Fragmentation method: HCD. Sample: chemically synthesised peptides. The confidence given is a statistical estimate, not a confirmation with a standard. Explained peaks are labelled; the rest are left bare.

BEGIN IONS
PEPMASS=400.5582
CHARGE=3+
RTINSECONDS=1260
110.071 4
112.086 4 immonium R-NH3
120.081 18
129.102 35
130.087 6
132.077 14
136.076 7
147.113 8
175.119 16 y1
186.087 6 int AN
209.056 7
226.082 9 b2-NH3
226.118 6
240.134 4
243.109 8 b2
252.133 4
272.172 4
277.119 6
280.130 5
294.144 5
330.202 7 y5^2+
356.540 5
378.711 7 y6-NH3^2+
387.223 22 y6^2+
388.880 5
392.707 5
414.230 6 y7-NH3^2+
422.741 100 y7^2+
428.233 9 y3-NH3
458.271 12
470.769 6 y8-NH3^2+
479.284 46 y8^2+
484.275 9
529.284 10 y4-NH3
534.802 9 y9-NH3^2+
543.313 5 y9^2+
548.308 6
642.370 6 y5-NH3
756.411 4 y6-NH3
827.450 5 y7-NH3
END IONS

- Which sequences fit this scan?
  NQIANLTNRR
Reliability: 99%

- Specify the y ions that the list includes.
  y1, y5, y6, y7, y8 and y9.

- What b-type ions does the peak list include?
  b2.

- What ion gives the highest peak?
  For m/z 422.741, the assignment is y7^2+: the last 7 residues (ANLTNRR), charge 2+.